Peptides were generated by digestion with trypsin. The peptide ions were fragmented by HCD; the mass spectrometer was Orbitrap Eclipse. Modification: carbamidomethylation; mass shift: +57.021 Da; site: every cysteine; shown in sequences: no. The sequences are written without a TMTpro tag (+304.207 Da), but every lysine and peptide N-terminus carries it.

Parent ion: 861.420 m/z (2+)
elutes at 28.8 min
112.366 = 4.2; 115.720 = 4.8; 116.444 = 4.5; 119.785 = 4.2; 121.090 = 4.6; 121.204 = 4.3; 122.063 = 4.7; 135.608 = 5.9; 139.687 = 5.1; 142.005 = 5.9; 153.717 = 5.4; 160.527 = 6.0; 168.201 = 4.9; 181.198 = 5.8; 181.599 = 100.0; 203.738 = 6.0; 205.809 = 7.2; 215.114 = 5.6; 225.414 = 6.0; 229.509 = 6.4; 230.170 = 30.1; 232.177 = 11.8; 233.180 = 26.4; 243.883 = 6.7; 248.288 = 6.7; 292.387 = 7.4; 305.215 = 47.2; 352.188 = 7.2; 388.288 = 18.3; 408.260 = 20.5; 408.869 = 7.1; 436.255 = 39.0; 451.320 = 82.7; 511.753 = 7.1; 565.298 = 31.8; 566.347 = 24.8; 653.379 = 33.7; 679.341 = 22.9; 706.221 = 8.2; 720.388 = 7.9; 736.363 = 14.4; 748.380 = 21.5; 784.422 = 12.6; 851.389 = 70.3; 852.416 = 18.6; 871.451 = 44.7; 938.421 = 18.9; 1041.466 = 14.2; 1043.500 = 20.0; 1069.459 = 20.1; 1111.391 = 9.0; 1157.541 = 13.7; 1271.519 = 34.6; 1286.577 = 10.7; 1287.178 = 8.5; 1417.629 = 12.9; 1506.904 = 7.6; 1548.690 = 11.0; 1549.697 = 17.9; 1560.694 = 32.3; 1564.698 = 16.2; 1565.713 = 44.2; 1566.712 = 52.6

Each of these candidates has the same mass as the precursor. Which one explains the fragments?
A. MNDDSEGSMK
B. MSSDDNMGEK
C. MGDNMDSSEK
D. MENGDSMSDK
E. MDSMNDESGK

D, peptide MENGDSMSDK. Count of matched b and y ions: 4 for A, 4 for B, 4 for C, 16 for D and 4 for E.

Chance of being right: 99%
Fragment matches:
305.22: whole tag
408.26: a1+
436.26: b1+
451.32: y1+
565.30: b2+
566.35: y2+
653.38: y3+
679.34: b3+
736.36: b4+
784.42: y4+
851.39: b5+
852.42: precursor-H2O++
871.45: y5+
938.42: b6+
1041.47: a7+
1043.50: y7+
1069.46: b7+
1157.54: y8+
1271.52: b9+
1286.58: y9+